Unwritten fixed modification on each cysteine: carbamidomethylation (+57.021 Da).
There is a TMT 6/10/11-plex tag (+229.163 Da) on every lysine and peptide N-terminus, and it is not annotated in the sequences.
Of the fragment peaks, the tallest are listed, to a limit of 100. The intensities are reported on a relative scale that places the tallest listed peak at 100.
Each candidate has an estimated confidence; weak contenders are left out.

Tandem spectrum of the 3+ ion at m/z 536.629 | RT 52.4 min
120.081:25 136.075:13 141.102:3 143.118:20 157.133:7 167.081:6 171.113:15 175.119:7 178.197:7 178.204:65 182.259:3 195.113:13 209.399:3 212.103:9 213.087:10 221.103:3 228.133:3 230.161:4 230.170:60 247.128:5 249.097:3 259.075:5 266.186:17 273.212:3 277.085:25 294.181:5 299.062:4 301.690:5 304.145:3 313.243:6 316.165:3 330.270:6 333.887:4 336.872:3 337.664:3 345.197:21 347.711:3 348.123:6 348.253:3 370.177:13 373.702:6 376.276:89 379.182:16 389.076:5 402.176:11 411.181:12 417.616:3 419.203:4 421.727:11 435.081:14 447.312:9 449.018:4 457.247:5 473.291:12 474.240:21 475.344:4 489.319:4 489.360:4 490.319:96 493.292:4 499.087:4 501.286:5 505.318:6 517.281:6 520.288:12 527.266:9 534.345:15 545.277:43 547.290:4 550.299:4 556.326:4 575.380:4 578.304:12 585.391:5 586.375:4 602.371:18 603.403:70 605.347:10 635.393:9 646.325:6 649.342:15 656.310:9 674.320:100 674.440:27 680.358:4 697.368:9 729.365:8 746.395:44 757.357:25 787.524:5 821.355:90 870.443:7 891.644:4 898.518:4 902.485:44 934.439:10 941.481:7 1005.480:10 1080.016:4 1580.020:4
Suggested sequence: N[Deamidated]EAEM[Oxidation]LAINK, secure
Chemical formula: C63[13C]8H120N14[15N]2O23S
Theoretical neutral mass: 1606.8642 Da
Bond coverage: 9 of 9
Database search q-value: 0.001
Protein match: Pyrethroid hydrolase Ces2e (Ces2e, Q8BK48)
Location: 296-305
Protein's organism: Mus musculus
Observed mass: 1606.865 Da
Annotated peaks: 228.133 -> int. IN, 230.170 -> whole tag, 259.075 -> int. EM[Oxidation]-H2O, 277.085 -> int. EM[Oxidation], 345.197 -> b(1), 348.123 -> int. AEM[Oxidation], 376.276 -> y(1), 473.291 -> y(2)-NH3, 474.240 -> b(2), 490.319 -> y(2), 517.281 -> a(3), 527.266 -> b(3)-H2O, 545.277 -> b(3), 585.391 -> y(3)-H2O, 586.375 -> y(3)-NH3, 603.403 -> y(3), 646.325 -> a(4), 656.310 -> b(4)-H2O, 674.320 -> b(4), 674.440 -> y(4), 757.357 -> b(5)-CH4SO, 787.524 -> y(5), 821.355 -> b(5), 870.443 -> b(6)-CH4SO, 934.439 -> b(6), 941.481 -> b(7)-CH4SO, 1005.480 -> b(7)

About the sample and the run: The sample was taken from Mus musculus. Sample conditions: run type: fraction series; material: liver; genotype: Hlcs floxed; time: 24 h fasted; tmt mix: eGFP-injected control and iCre-injected Hlcs liver knockout; fraction: 20. Peptides were generated by digestion with trypsin. Instrument: Orbitrap Fusion Lumos, HCD.